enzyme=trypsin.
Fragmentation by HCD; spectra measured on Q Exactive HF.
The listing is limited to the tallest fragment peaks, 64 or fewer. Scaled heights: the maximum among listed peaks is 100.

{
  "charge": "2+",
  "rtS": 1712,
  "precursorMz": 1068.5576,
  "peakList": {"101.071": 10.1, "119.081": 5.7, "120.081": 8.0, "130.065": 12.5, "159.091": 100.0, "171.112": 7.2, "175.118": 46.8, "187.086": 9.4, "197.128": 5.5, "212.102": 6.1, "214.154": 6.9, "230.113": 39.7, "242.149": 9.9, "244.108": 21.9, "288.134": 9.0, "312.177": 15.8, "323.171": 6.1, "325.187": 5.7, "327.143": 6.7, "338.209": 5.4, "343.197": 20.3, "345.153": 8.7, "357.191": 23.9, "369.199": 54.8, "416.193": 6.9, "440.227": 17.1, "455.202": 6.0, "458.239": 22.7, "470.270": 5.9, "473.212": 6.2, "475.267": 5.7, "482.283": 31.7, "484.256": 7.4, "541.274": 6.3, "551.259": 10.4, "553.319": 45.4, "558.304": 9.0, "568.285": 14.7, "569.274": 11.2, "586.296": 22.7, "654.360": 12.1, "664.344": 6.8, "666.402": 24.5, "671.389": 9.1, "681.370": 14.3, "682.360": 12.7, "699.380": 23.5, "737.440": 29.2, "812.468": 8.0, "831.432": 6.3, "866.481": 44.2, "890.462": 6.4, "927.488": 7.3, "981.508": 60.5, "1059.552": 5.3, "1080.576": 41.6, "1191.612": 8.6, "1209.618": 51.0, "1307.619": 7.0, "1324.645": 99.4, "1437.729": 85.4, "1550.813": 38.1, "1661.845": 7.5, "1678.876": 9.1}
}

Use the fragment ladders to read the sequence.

The precursor appears at m/z 1068.5576 with charge 2+; its neutral mass is 2135.101 Da.

In the y series, reading runs from the C-terminus and begins at water plus a proton (19.018):
y1 175.118: +156.100 = R
y2 312.177: +137.059 = H
y3 369.199: +57.022 = G
y4 482.283: +113.084 = L/I
y5 553.319: +71.036 = A
y6 666.402: +113.083 = L/I
y7 737.440: +71.038 = A
y8 866.481: +129.041 = E
y9 981.508: +115.027 = D
y10 1080.576: +99.068 = V
y11 1209.618: +129.042 = E
y12 1324.645: +115.027 = D
y13 1437.729: +113.084 = L/I
y14 1550.813: +113.084 = L/I
y15 1678.876: +128.063 = Q
Last y -> MH+ (whole peptide): 457.23 = a gap that this step does not resolve

b ions: N-terminus first, starting mass one proton (1.007):
b2 171.112: +170.105 = a gap consistent with A + V, or G + L/I
b3 357.191: +186.079 = W
b4 458.239: +101.048 = T
b5 586.296: +128.057 = Q
b6 699.380: +113.084 = L/I
b7 812.468: +113.088 = L/I
b8 927.488: +115.020 = D

Partial sequence: <170.105>WTQLLDEVDEALALGHR. Each L may be isoleucine.

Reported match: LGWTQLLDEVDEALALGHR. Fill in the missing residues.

170.105 Da is LG, whose residues add up to 170.106.
Calculated mass 2135.101 Da; observed 2135.101 Da.

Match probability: 0.99
What each peak is: 159.091 -> imm. W, 1324.645 -> y12, 1437.729 -> y13, 981.508 -> y9, 369.199 -> y3, 1209.618 -> y11, 175.118 -> y1, 553.319 -> y5, 866.481 -> y8, 1080.576 -> y10, 230.113 -> int. TQ, 1550.813 -> y14, 482.283 -> y4, 737.440 -> y7, 666.402 -> y6, 357.191 -> b3, 699.380 -> b6, 586.296 -> b5, 458.239 -> b4, 244.108 -> int. GW, 343.197 -> int. TQL, 440.227 -> b4-H2O, 312.177 -> y2, 568.285 -> b5-H2O, 681.370 -> b6-H2O, 682.360 -> b6-NH3, 569.274 -> b5-NH3, 101.071 -> imm. Q, 242.149 -> int. QL, 671.389 -> a6, 1678.876 -> y15, 558.304 -> a5, 288.134 -> int. WT, 345.153 -> int. GWT, 1191.612 -> y11-H2O, 812.468 -> b7, 1661.845 -> y15-NH3, 927.488 -> b8, 171.112 -> b2, 1307.619 -> y12-NH3, 416.193 -> int. WTQ, 214.154 -> int. QL-CO, 327.143 -> int. GWT-H2O, 890.462 -> y16²⁺, 831.432 -> y15-NH3²⁺, 473.212 -> int. GWTQ, 212.102 -> int. TQ-H2O, 325.187 -> int. TQL-H2O, 1059.552 -> prec-H2O²⁺